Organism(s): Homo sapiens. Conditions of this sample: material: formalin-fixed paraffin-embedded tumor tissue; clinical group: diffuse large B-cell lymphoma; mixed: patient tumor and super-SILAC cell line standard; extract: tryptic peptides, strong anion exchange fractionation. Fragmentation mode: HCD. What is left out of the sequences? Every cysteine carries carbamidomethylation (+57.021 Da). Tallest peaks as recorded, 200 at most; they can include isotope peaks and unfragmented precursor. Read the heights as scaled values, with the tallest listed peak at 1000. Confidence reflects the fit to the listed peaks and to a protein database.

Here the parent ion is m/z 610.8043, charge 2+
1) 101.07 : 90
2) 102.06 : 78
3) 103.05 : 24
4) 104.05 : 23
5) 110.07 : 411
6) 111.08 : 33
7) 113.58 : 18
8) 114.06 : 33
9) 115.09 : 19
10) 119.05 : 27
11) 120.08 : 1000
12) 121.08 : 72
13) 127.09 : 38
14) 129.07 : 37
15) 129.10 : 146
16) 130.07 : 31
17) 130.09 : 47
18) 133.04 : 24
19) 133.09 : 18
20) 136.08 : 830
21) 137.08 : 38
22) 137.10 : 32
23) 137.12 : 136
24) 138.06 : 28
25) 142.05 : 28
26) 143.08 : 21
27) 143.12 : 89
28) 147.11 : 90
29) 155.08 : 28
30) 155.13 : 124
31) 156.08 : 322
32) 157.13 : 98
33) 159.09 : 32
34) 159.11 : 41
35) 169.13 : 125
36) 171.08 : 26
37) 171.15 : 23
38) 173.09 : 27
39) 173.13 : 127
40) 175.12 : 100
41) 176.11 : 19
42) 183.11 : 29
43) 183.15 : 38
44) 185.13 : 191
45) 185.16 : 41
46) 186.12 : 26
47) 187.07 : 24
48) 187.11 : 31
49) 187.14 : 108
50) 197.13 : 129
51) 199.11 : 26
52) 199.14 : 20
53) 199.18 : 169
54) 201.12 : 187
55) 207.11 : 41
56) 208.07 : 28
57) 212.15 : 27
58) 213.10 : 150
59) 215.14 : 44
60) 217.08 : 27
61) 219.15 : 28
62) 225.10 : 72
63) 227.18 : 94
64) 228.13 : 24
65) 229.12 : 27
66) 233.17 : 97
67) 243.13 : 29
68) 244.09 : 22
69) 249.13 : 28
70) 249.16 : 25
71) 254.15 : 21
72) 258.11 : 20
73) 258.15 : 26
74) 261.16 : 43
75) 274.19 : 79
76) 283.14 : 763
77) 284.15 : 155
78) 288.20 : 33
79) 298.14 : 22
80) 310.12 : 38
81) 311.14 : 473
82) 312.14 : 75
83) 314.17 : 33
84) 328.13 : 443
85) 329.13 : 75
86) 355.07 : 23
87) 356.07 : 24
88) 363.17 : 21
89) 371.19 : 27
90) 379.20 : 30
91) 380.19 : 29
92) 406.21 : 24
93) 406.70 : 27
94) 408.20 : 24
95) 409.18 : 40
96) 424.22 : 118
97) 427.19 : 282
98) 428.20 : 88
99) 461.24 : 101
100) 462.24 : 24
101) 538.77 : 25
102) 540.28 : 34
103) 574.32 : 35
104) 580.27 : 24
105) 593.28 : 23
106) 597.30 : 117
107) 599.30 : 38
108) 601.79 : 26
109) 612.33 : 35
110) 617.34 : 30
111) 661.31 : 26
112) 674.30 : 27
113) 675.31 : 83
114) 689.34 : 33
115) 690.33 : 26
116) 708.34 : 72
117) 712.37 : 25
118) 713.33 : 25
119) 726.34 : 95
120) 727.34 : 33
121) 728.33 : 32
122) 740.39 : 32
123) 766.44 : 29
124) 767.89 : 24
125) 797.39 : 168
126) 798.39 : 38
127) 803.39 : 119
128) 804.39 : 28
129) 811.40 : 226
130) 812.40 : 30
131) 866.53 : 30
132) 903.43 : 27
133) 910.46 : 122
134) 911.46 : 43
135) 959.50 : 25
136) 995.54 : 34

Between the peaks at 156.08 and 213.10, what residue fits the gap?
The two peaks differ by 57.02; this matches glycine (G), residue mass 57.02.

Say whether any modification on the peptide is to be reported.
Yes. Modification(s): deamidation on N9.

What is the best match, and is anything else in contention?
- YFLAEGIVN[Deamidated]GH (confidence 0.99)

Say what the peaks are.
102.06,imm(E)
110.07,imm(H)
111.08,imm(H) isotope
120.08,imm(F)
121.08,imm(F) isotope
136.08,imm(Y)
137.08,imm(Y) isotope
156.08,y1
157.13,internal LA-CO
185.13,internal LA
187.07,internal EG
213.10,y2
233.17,internal FL-CO
258.11,internal AEG
261.16,internal FL
283.14,a2
284.15,a2 isotope
310.12,y3-H2O
311.14,b2
312.14,b2 isotope
314.17,internal LAE
328.13,y3
329.13,y3 isotope
371.19,internal LAEG
409.18,y4-H2O
424.22,b3
427.19,y4
428.20,y4 isotope
461.24,internal FLAE
462.24,internal FLAE isotope
540.28,y5
580.27,y6-NH3
597.30,y6
601.79,prec-H2O++
708.34,y7-H2O
726.34,y7
797.39,y8
798.39,y8 isotope
910.46,y9
911.46,y9 isotope